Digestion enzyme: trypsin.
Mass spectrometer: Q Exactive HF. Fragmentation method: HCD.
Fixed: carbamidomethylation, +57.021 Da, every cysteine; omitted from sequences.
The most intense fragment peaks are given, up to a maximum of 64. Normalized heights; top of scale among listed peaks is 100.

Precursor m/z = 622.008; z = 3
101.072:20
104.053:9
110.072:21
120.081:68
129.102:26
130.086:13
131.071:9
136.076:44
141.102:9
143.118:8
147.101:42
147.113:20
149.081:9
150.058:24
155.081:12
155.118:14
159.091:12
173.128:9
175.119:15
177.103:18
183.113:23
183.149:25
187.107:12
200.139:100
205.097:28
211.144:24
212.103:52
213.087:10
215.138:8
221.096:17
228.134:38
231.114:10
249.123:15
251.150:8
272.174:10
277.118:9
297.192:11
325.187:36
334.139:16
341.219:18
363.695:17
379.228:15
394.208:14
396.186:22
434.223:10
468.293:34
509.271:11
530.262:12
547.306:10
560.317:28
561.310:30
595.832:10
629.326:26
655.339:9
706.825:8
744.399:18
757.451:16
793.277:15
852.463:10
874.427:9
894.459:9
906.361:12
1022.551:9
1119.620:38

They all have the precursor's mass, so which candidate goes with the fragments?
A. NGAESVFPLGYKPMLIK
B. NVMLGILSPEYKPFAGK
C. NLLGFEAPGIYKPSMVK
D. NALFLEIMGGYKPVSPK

The answer is NLLGFEAPGIYKPSMVK, option C. Matched b and y fragment ions: 1 for A, 1 for B, 9 for C and 1 for D.

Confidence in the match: 99%
Fragment annotation: 200.139 = a(2), 120.081 = imm. F, 136.076 = imm. Y, 228.134 = b(2), 1119.620 = y(10), 561.310 = y(5), 560.317 = y(10)++, 129.102 = y(1)-H2O, 147.113 = y(1), 341.219 = b(3), 744.399 = b(14)++, 334.139 = GFE internal, 130.086 = y(1)-NH3, 852.463 = y(7), 595.832 = y(11)++, 104.053 = imm. M